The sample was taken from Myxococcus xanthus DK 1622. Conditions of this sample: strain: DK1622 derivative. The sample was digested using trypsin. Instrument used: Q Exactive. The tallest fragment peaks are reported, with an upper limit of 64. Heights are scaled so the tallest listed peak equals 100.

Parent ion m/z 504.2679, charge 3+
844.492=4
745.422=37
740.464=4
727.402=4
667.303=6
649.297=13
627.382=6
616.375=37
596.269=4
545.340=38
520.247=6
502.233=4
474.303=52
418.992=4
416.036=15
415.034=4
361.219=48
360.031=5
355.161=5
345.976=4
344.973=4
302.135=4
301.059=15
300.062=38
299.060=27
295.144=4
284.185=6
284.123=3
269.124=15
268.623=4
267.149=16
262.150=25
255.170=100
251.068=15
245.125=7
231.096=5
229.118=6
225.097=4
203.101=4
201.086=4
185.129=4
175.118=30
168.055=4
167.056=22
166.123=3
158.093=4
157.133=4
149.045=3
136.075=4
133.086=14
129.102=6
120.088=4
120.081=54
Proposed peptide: FFTEAAVEAALVSR (confidence 0.99)
Mods: none | Chemical formula: C69H107N17O21 | Theoretical neutral mass: 1509.7827 Da | Precursor mass error: -0.6 ppm | Intensity explained: 55% | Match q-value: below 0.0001 | Organism: Myxococcus xanthus | Measured neutral mass: 1509.782 Da | Order not shown by the fragments: T3-A5
Fragment matches: 120.081 [Imm-F]; 157.133 [internal AL-CO]; 158.093 [y1-NH3]; 175.118 [y1]; 185.129 [internal AL]; 201.086 [internal EA]; 203.101 [internal TE-CO]; 229.118 [internal VE]; 231.096 [internal TE]; 245.125 [y2-NH3]; 262.150 [y2]; 267.149 [a2]; 284.123 [internal TEA-H2O]; 295.144 [b2]; 302.135 [internal TEA]; 361.219 [y3]; 474.303 [y4]; 545.340 [y5]; 596.269 [b5]; 616.375 [y6]; 649.297 [b6-H2O]; 667.303 [b6]; 727.402 [y7-H2O]; 745.422 [y7]; 844.492 [y8]